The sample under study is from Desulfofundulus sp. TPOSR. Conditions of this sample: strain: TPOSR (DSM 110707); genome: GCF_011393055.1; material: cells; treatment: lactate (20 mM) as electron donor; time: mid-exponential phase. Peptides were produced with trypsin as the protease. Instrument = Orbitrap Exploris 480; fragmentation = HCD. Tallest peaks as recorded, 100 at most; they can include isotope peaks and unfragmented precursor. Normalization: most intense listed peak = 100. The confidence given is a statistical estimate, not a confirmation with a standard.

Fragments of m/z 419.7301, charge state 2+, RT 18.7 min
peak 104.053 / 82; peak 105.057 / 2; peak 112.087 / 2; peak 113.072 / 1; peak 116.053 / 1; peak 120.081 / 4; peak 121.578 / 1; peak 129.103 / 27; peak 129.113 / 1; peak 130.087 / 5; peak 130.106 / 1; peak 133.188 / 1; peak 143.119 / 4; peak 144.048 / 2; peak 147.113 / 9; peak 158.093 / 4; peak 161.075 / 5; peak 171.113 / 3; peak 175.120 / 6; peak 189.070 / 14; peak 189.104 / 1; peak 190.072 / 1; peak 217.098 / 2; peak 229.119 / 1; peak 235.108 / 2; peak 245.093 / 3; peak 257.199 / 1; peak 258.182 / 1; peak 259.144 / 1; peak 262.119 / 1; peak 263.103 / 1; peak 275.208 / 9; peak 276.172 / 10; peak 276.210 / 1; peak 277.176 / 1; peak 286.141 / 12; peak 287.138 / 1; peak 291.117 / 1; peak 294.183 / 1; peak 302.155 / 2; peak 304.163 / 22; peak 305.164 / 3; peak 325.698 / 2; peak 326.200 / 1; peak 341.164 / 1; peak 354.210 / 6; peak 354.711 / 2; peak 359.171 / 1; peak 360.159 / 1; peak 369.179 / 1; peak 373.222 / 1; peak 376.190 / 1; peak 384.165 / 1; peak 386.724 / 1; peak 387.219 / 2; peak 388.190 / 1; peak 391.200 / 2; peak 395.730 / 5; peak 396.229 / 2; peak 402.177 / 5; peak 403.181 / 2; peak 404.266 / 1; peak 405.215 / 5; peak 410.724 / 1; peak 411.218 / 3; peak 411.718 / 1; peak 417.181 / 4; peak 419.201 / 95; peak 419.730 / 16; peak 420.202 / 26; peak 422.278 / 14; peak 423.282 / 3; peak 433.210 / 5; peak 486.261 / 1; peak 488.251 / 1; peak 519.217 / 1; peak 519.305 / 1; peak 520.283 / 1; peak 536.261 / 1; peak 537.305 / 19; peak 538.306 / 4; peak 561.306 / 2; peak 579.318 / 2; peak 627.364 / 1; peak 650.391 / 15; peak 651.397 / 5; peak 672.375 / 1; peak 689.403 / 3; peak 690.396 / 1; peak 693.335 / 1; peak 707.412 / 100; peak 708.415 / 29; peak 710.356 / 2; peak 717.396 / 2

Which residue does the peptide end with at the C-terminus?
Lysine [K].

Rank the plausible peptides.
MGLDFKK (confidence 0.99)

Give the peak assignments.
104.053: immonium M, 105.057: immonium M isotope, 120.081: immonium F, 129.103: y1-H2O, 130.087: y1-NH3, 130.106: y1-H2O isotope, 143.119: GL-CO internal, 147.113: y1, 161.075: a2, 171.113: GL internal, 189.070: b2, 190.072: b2 isotope, 229.119: LD internal, 235.108: DF-CO internal, 257.199: y2-H2O, 258.182: y2-NH3, 263.103: DF internal, 275.208: y2, 276.172: FK internal, 276.210: y2 isotope, 277.176: FK internal isotope, 286.141: GLD internal, 302.155: b3, 325.698: y5++, 326.200: y5++ isotope, 354.210: y6++, 354.711: y6++ isotope, 376.190: LDF internal, 391.200: DFK internal, 404.266: y3-H2O, 410.724: precursor-H2O++, 411.218: precursor-NH3++, 411.718: precursor-NH3++ isotope, 417.181: b4, 419.730: precursor++, 422.278: y3, 423.282: y3 isotope, 433.210: GLDF internal, 520.283: y4-NH3, 537.305: y4, 538.306: y4 isotope, 650.391: y5, 651.397: y5 isotope, 689.403: y6-H2O, 707.412: y6, 708.415: y6 isotope

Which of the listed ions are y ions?
y1, y2, y3, y4, y5 and y6.

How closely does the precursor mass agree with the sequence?
The theoretical m/z is 419.7282, which gives an error of +4.5 ppm.

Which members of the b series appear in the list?
b2, b3 and b4.

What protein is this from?
Phenylacetate-coenzyme A ligase (GFC01_01505, A0A6N7IMY1, Desulfofundulus thermobenzoicus), residues 195 to 201; it is shared, with other genes numbering 1.